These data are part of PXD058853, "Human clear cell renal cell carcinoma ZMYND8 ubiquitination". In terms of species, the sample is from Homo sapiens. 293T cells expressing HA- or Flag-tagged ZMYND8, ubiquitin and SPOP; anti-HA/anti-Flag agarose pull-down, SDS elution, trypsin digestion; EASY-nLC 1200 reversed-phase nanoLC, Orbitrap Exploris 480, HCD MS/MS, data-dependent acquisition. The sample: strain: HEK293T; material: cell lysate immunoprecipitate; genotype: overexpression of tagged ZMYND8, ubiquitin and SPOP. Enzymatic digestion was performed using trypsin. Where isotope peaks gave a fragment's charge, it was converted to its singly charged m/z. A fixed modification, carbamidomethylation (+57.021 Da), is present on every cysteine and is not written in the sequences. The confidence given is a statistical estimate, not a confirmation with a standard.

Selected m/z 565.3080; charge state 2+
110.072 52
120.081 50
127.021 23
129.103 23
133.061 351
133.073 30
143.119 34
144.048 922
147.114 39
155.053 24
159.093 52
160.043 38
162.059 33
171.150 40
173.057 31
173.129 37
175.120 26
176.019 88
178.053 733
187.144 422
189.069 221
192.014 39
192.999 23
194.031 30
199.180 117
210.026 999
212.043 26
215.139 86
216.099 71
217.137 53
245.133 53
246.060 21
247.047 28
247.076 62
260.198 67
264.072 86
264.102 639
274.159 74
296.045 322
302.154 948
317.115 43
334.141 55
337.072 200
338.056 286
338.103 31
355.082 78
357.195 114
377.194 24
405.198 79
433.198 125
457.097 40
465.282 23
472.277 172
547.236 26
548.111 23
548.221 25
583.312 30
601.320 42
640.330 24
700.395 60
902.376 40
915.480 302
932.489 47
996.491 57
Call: TISQVEPDIK
Confidence: 0.80
Lower-ranked matches: n/a
Identified fragments: y1-H2O 129.103, y1 147.114, a2 187.144, b2 215.139, y2 260.198, y4 472.277, y5-H2O 583.312, y5 601.320, b6-H2O 640.330, y6 700.395, y8 915.480